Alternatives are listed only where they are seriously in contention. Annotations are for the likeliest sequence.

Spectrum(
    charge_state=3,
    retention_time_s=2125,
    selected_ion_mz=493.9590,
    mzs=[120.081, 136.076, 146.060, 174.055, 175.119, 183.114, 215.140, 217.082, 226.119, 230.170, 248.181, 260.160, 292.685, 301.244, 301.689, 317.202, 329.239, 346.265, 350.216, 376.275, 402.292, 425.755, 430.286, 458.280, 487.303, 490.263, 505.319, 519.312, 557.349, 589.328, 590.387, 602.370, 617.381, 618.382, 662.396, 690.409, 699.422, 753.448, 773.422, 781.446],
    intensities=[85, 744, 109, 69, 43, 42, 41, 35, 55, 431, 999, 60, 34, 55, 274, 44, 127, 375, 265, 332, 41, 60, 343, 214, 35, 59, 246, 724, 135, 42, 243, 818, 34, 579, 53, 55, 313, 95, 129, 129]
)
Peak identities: [(376.275, "y1"), (505.319, "y2"), (602.370, "y3"), (301.689, "y3++"), (699.422, "y4"), (350.216, "y4++"), (329.239, "b1"), (519.312, "b2"), (618.382, "b3"), (781.446, "b4"), (487.303, "y2-H2O"), (292.685, "y3-H2O++"), (301.244, "a1"), (590.387, "a3"), (753.448, "a4"), (136.076, "imm Y"), (230.170, "intact tag")]
Possible sequences: {"[TMT6plex]-VW[Trp->Kynurenin]VYPPEK[TMT6plex]": 0.90}
Modifications: a TMT 6/10/11-plex tag on the N-terminus, oxidation to kynurenine on W2 and a TMT 6/10/11-plex tag on K8
Molecular formula: C66[13C]8H112N12[15N]2O17
Calculated monoisotopic mass: 1478.8539 Da
Error: +0.9 ppm
Source protein: Hemopexin (HPX, P02790)
Residues: 116-123
Species: Homo sapiens
Observed mass: 1478.855 Da
Residues whose order the peaks leave open: none

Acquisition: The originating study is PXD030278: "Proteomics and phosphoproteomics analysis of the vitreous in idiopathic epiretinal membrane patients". Sample species: Homo sapiens. Sample details: material: vitreous humor. Proteins were subjected to digestion with trypsin. MS2 spectra: HCD, acquired on Orbitrap Exploris 480.